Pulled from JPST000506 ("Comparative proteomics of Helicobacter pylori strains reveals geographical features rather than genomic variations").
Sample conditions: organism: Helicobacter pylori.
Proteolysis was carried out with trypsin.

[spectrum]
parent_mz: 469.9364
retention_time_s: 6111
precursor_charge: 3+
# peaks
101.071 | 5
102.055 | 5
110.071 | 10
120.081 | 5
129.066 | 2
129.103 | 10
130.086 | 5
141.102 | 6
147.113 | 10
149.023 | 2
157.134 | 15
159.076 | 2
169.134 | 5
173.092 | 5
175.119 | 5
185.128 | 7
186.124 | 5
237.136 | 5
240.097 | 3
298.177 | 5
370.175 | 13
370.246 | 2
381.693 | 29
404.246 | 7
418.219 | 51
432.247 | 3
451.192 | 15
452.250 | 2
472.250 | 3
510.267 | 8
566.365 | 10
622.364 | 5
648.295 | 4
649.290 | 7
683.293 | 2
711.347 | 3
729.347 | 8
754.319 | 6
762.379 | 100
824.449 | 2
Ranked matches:
1. [+57.0215]-KIAPVIEQTSHK [tentative, 45%]
2. K[+57.0215]IAPVIEQTSHK [tentative, 40%]
Same sequence; the site is what is uncertain.
Precursor neutral mass: 1406.787 Da
Ion assignments for the leading candidate: {"immonium Q": 101.071, "immonium E": 102.055, "immonium H": 110.071, "y1-18": 129.103, "y1-17": 130.086, "b2-18^2": 141.102, "y1": 147.113, "b1": 186.124, "b3": 370.246, "y4": 472.250, "b5": 566.365, "y6-18": 711.347, "y6": 729.347}